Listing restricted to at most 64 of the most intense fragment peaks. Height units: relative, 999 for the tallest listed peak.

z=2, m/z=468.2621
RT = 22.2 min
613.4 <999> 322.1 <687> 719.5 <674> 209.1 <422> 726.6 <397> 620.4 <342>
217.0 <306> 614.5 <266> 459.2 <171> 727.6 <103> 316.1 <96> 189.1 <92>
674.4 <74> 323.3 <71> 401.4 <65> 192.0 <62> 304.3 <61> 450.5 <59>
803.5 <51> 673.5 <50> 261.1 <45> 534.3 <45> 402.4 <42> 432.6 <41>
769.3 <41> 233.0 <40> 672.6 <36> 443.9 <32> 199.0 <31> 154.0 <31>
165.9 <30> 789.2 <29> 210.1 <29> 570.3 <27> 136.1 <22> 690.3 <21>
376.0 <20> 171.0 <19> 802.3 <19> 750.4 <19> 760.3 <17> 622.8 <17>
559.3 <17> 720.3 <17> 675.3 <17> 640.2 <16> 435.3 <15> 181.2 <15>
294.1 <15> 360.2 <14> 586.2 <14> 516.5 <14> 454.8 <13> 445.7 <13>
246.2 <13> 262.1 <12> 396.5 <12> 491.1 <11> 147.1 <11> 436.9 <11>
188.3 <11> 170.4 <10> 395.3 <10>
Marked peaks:
620.4: y6
719.5: y7
217.0: b2
316.1: b3
534.3: b5
690.3: b7
199.0: b2-18
189.1: a2
459.2: prec-18^2+
Suggested sequence: SEVFAGVVK
Estimated probability: 95%
Molecular formula: C43H70N10O13; Mass error: -2.9 ppm; Backbone bonds with an ion: 4 of 8; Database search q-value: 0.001; Precursor neutral mass: 934.510 Da; Stretches of unproven order: S1-E2, F4-A5, G6-V7, V8-K9

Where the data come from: The study covers Acetobacterium wieringae and Anaerotignum neopropionicum DSM 3847. Cell pellets lysed in SDS buffer with sonication; 60 µg protein run shortly on SDS-PAGE, lane cut into four slices, reduced, alkylated, in-gel trypsin digested, C18 cleanup; nanoLC C18 reversed phase, LTQ-Orbitrap XL positive mode, data-dependent CID MS/MS, label-free quantitation. Experimental condition: strain: Acetobacterium wieringae strain JM + Anaerotignum neopropionicum DSM 3847; material: cell pellet; treatment: carbon monoxide with 20 mM acetate; medium: basal medium with 1 mM formate, 0.1 g/L yeast extract, 20 mM acetate, CO/N2/CO2 (50:30:20) headspace; time: day 4; extract: SDS lysate, in-gel trypsin digest; fraction: gel slice 2. The peptides come from proteins digested with trypsin. Fragmentation method: CID. The fragment scans are low resolution (about ±0.5 m/z).